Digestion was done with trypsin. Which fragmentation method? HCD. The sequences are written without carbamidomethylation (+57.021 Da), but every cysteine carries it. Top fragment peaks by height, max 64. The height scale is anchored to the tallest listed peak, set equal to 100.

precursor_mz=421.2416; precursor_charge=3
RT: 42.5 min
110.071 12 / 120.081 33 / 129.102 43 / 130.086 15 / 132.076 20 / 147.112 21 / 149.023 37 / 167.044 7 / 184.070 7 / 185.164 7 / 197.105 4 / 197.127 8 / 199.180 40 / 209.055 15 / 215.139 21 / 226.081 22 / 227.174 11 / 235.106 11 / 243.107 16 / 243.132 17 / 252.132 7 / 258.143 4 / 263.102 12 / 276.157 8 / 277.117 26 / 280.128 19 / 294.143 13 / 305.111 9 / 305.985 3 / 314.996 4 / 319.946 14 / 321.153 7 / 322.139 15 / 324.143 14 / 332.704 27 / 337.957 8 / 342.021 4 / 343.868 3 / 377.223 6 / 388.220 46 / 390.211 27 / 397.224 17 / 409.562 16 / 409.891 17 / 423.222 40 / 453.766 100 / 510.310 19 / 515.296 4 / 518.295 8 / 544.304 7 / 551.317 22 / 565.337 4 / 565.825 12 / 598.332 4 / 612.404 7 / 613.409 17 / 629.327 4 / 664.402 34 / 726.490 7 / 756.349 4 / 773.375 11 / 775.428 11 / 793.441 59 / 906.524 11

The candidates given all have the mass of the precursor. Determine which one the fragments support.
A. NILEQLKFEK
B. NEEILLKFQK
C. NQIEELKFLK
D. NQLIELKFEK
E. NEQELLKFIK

(D)
A count of matched b and y ions gives 6 for A, 1 for B, 5 for C, 12 for D and 1 for E.

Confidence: 99%
Peak labels: 120.081 immonium F, 129.102 y1-H2O, 130.086 y1-NH3, 147.112 y1, 199.180 int. LI-CO, 215.139 int. IE-CO, 226.081 b2-NH3, 227.174 int. LI, 243.107 b2, 243.132 int. IE, 258.143 y2-H2O, 276.157 y2, 277.117 int. FE, 332.704 y5^2, 388.220 y6-H2O^2, 397.224 y6^2, 423.222 y3, 453.766 y7^2, 510.310 y8^2, 518.295 int. ELKF, 551.317 y4, 565.337 y9-H2O^2, 565.825 y9-NH3^2, 664.402 y5, 775.428 y6-H2O, 793.441 y6, 906.524 y7